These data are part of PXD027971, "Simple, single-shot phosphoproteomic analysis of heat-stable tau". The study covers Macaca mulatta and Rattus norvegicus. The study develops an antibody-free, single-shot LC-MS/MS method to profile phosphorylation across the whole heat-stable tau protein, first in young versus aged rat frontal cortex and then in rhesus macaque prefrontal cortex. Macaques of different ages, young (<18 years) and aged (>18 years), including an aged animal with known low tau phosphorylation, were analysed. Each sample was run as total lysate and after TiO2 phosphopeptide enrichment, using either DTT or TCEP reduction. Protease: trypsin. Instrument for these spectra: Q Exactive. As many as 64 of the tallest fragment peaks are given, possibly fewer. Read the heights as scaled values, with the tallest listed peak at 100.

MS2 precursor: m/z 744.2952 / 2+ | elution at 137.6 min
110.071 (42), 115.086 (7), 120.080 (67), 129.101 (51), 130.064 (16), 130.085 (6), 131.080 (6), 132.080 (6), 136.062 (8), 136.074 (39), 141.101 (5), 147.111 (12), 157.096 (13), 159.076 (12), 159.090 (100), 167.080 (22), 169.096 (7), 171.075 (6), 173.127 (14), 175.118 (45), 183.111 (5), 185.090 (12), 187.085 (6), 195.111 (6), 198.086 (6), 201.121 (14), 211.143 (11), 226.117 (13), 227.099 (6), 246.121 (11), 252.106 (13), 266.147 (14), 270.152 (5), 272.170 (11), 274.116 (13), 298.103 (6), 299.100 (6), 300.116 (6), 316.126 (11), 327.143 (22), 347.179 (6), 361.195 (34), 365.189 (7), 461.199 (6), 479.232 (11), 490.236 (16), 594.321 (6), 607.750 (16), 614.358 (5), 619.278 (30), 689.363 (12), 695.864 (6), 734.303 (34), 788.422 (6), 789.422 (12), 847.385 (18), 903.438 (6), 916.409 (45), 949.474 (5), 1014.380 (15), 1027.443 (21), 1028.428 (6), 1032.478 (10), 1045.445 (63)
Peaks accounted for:
- immonium W, 159.09
- y8-H3PO4, 1045.45
- y1, 175.12
- y7-H3PO4, 916.41
- y5, 734.30
- y2, 361.20
- y4, 619.28
- b3-H2O, 327.14
- y6, 847.39
- y3, 490.24
- y7, 1014.38
- internal SW, 274.12
- b2, 159.08
- internal SW-CO, 246.12
- internal WE, 316.13
- a2, 131.08
Sequence: ASWES(ph)LDEEWR [99%]
Formula: C62H87N16O25P; Calculated monoisotopic mass: 1486.5766 Da; Precursor error: -0.5 ppm; Matched intensity: 44%; Bond coverage: 8 of 10; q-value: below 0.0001; Neutral mass: 1486.576 Da